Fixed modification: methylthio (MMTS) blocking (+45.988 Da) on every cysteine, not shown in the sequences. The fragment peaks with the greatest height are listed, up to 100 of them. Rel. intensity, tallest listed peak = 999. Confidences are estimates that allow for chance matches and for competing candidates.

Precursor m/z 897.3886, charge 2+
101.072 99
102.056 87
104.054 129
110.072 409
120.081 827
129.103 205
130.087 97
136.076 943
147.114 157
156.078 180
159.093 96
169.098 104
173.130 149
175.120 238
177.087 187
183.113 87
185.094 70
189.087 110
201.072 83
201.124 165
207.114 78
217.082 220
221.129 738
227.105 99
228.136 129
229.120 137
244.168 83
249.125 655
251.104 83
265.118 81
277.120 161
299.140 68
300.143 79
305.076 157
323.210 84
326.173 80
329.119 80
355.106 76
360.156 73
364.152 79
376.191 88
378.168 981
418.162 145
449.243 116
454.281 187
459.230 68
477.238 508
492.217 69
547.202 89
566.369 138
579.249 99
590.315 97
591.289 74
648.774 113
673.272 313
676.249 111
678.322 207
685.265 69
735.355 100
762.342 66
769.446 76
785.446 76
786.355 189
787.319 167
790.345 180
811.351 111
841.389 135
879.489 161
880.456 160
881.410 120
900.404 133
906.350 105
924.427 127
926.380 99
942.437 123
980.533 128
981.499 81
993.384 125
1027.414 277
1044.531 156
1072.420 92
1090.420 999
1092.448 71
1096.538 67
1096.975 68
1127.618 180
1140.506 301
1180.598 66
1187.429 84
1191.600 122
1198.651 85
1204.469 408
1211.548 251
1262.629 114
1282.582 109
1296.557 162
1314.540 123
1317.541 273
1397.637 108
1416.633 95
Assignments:
  102.056 imm. E
  110.072 imm. H
  120.081 imm. F
  156.078 y(1)
  185.094 PS internal
  189.087 ST internal
  201.124 EV-CO internal
  221.129 a(2)
  228.136 IN internal
  229.120 EV internal
  249.125 b(2)
  277.120 FE internal
  305.076 y(2)
  360.156 b(3)-H2O
  376.191 FEV internal
  378.168 b(3)
  418.162 y(3)
  449.243 a(4)
  459.230 b(4)-H2O
  477.238 b(4)
  547.202 y(4)
  590.315 b(5)
  673.272 PSTEEE internal
  676.249 y(5)
  906.350 y(7)
  993.384 y(8)
  1072.420 y(9)-H2O
  1090.420 y(9)
  1187.429 y(10)-NH3
  1204.469 y(10)
  1317.541 y(11)
  1416.633 y(12)
Peptide call: TFEVINPSTEEEICH
Confidence: 99%
Chemical formula: C76H116N18O28S2; Monoisotopic mass: 1792.7648 Da; Matched intensity: 48%; Backbone bonds with an ion: 12 of 14; Source protein: Potassium-activated aldehyde dehydrogenase, mitochondrial (ALD4, P46367); Position in protein: 61-75; Cleavage: one end was not made by the enzyme; Order not fixed by the main ion series: T1-F2, T9-E10

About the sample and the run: Species sampled: Saccharomyces cerevisiae. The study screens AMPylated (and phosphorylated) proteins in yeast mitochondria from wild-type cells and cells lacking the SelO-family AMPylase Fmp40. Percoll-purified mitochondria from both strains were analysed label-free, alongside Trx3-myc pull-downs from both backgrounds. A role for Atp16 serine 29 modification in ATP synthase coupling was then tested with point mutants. Protease: trypsin.